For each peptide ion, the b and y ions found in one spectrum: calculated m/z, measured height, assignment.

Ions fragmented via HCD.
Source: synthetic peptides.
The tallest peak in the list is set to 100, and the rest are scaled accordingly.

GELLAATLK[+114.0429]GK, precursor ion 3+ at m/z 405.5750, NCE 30
m/z 147.113, intensity 8, id y1
m/z 187.071, intensity 65, id b2
m/z 204.134, intensity 30, id y2
m/z 280.182, intensity 3, id y4++
m/z 300.155, intensity 32, id b3
m/z 330.706, intensity 5, id y5++
m/z 366.224, intensity 3, id y6++
m/z 413.239, intensity 5, id b4
m/z 446.272, intensity 100, id y3
m/z 458.285, intensity 5, id y8++
m/z 484.277, intensity 6, id b5
m/z 555.314, intensity 2, id b6
m/z 559.356, intensity 43, id y4
m/z 656.361, intensity 3, id b7
m/z 660.404, intensity 43, id y5
m/z 731.441, intensity 42, id y6
m/z 802.478, intensity 63, id y7
m/z 915.562, intensity 5, id y8

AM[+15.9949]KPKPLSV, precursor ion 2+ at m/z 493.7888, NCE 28
m/z 118.086, intensity 10, id y1
m/z 205.118, intensity 32, id y2
m/z 219.080, intensity 34, id b2
m/z 318.202, intensity 2, id y3
m/z 347.175, intensity 6, id b3
m/z 384.753, intensity 16, id y7++
m/z 391.733, intensity 15, id b7++
m/z 415.255, intensity 40, id y4
m/z 435.249, intensity 18, id b8++
m/z 458.270, intensity 17, id y8++
m/z 543.350, intensity 6, id y5
m/z 572.323, intensity 5, id b5
m/z 640.403, intensity 100, id y6
m/z 768.498, intensity 64, id y7
m/z 782.459, intensity 22, id b7
m/z 869.491, intensity 8, id b8
m/z 915.533, intensity 1, id y8

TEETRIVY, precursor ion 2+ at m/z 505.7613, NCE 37
m/z 182.081, intensity 38, id y1
m/z 231.098, intensity 42, id b2
m/z 281.150, intensity 6, id y2
m/z 309.148, intensity 15, id b5++
m/z 360.140, intensity 3, id b3
m/z 550.335, intensity 7, id y4
m/z 617.289, intensity 48, id b5
m/z 651.382, intensity 52, id y5
m/z 730.373, intensity 18, id b6
m/z 780.425, intensity 100, id y6
m/z 829.441, intensity 7, id b7
m/z 909.468, intensity 22, id y7

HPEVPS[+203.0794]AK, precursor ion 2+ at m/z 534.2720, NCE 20
m/z 147.113, intensity 2, id y1
m/z 218.150, intensity 1, id y2
m/z 235.119, intensity 34, id b2
m/z 364.162, intensity 2, id b3
m/z 463.230, intensity 8, id b4
m/z 465.743, intensity 100, id y7++
m/z 605.314, intensity 6, id y4
m/z 833.425, intensity 24, id y6
m/z 930.478, intensity 24, id y7

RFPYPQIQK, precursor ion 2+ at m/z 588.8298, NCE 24
m/z 147.113, intensity 70, id y1
m/z 275.171, intensity 19, id y2
m/z 395.206, intensity 19, id b6++
m/z 451.748, intensity 13, id b7++
m/z 515.777, intensity 26, id b8++
m/z 564.293, intensity 50, id b4
m/z 613.367, intensity 32, id y5
m/z 789.404, intensity 66, id b6
m/z 902.488, intensity 100, id b7
m/z 1030.547, intensity 74, id b8

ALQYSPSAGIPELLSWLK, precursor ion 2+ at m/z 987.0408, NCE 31
m/z 147.113, intensity 14, id y1
m/z 185.128, intensity 37, id b2
m/z 260.197, intensity 10, id y2
m/z 313.187, intensity 68, id b3
m/z 446.276, intensity 11, id y3
m/z 476.250, intensity 13, id b4
m/z 533.308, intensity 23, id y4
m/z 563.282, intensity 11, id b5
m/z 646.392, intensity 12, id y5
m/z 705.903, intensity 4, id y13++
m/z 759.476, intensity 11, id y6
m/z 818.404, intensity 3, id b8
m/z 875.426, intensity 2, id b9
m/z 985.572, intensity 100, id y8
m/z 1098.656, intensity 5, id y9
m/z 1155.677, intensity 18, id y10
m/z 1226.714, intensity 12, id y11
m/z 1313.746, intensity 11, id y12
m/z 1410.799, intensity 76, id y13
m/z 1497.831, intensity 22, id y14
m/z 1660.895, intensity 9, id y15

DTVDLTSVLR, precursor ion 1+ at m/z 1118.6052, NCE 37
m/z 175.119, intensity 56, id y1
m/z 217.082, intensity 26, id b2
m/z 288.203, intensity 10, id y2
m/z 316.150, intensity 18, id b3
m/z 387.271, intensity 6, id y3
m/z 431.177, intensity 58, id b4
m/z 474.303, intensity 9, id y4
m/z 544.261, intensity 14, id b5
m/z 575.351, intensity 7, id y5
m/z 645.309, intensity 6, id b6
m/z 688.435, intensity 100, id y6
m/z 732.341, intensity 3, id b7
m/z 803.462, intensity 4, id y7
m/z 1003.578, intensity 38, id y9